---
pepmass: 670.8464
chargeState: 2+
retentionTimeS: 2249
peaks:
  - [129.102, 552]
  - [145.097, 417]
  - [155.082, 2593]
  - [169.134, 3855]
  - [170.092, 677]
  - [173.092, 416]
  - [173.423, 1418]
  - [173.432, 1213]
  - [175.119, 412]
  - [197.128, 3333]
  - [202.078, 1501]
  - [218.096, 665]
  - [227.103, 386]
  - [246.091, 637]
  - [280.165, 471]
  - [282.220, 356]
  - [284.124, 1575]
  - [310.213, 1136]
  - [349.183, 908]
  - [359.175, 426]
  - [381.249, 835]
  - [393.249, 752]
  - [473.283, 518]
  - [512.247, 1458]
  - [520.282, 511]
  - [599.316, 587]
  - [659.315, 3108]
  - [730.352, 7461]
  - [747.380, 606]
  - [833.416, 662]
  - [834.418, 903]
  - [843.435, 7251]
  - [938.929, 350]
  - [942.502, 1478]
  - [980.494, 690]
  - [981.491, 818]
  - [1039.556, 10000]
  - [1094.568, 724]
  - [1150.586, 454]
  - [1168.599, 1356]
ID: ATEPVIAFYSSR (confidence 0.99)
Mods: none
Calculated mass: 1339.6772 Da
Mass error: +0.8 ppm
Intensity explained: 77%
Backbone bonds with an ion: 9 of 11
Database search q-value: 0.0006
Measured neutral mass: 1339.678 Da
Fragment assignments: a2 = 145.097; b2-H2O = 155.082; PV-CO internal = 169.134; b2 = 173.092; y1 = 175.119; PV internal = 197.128; EP internal = 227.103; b3-H2O = 284.124; PVI internal = 310.213; y3 = 349.183; PVIA internal = 381.249; y4 = 512.247; y9^2 = 520.282; y5 = 659.315; y6 = 730.352; y7 = 843.435; y8 = 942.502; y9 = 1039.556; y10-H2O = 1150.586; y10 = 1168.599

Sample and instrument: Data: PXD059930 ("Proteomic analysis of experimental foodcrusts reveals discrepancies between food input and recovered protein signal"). Foodcrust extracted in 6 M GuHCl, reduced/alkylated (TCEP/CAA), SP3 bead clean-up, trypsin digestion, C18 ZipTip desalting; nanoLC C18 on Orbitrap Fusion, positive mode DDA top12, HCD. Proteins were cut into peptides with trypsin. MS2 spectra: HCD, acquired on Orbitrap Fusion.